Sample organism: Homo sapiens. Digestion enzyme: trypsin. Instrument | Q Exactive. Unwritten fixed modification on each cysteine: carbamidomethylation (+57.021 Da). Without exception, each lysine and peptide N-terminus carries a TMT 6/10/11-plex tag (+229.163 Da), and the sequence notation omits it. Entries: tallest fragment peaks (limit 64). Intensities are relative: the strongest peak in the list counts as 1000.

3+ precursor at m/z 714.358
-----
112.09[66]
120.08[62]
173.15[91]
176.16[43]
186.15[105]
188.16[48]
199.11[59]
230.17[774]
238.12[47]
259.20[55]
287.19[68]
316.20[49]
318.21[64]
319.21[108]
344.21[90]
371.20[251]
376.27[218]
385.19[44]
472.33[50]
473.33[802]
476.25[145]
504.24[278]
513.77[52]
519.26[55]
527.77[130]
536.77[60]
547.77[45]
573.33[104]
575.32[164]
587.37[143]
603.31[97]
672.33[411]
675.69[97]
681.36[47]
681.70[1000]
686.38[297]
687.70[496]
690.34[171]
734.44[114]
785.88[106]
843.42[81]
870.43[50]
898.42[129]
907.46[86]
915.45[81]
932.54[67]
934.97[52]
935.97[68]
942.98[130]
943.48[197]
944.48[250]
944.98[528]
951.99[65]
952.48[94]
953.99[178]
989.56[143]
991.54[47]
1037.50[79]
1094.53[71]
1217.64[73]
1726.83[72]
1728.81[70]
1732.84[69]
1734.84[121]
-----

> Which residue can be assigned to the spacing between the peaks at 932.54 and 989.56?
Subtraction gives 57.02, which matches the residue mass of glycine (G) (57.02).

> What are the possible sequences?
GGCVS[Phospho]PERGPTFNPK
Chance of being right: 99%
Runners-up: none found

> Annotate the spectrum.
- imm(R-NH3), 112.09
- imm(F), 120.08
- int. PT, 199.11
- tag ion, 230.17
- a1, 259.20
- b1, 287.19
- b2, 344.21
- y1, 376.27
- y2, 473.33
- a3, 476.25
- b3, 504.24
- b8-H3PO4²⁺, 527.77
- y8²⁺, 573.33
- a4, 575.32
- y3, 587.37
- b4, 603.31
- b5-H3PO4, 672.33
- precursor-H3PO4³⁺, 681.70
- y10²⁺, 686.38
- y4, 734.44
- b13-H3PO4²⁺, 785.88
- b7-H3PO4, 898.42
- y6, 932.54
- y7, 989.56

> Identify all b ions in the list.
b1, b2, b3 and b4.

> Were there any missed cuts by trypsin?
Yes, 1; the enzyme did not cut after R8.

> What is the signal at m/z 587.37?
The signal at m/z 587.37 corresponds to y3, namely the last 3 residues (NPK), charge 1+.